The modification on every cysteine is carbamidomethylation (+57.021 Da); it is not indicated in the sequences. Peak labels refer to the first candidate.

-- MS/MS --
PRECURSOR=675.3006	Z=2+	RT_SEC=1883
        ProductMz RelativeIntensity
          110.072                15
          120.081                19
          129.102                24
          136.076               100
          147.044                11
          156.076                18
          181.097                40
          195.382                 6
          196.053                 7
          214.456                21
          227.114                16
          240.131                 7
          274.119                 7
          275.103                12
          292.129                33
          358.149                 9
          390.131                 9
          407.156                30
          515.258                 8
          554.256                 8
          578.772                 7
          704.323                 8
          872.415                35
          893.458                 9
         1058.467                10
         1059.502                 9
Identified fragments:
y1: 156.076
y2: 227.114
y3: 358.149
y6: 704.323
y8: 872.415
y10: 1058.467
b2: 292.129
b3: 407.156
b2-H2O: 274.119
b2-NH3: 275.103
b3-NH3: 390.131
internal PAAQF: 515.258
Imm-H: 110.072
Imm-F: 120.081
Imm-Y: 136.076
Top hit: YQDAPAAQFMAH
Probability: 99%
Molecular formula: C60H84N16O18S | Calculated mass: 1348.5870 Da | Explained intensity: 69% | Source protein: Kelch-like ECH-associated protein 1 (KEAP1, Q14145) | Species: Homo sapiens | Neutral mass: 1348.587 Da | Peptide ends: one end was not made by the enzyme | Order not shown by the fragments: Y1-Q2, P5-A6, A7-F9

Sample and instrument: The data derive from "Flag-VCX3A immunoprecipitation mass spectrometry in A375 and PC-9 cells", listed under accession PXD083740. Sample origin: Homo sapiens. Sample conditions: material: nuclear extract; genotype: doxycycline-inducible 3xFlag-VCX3A; extract: anti-Flag immunoprecipitate. The enzyme used for digestion was trypsin. Peptides were fragmented with HCD and the spectra were recorded on Q Exactive HF.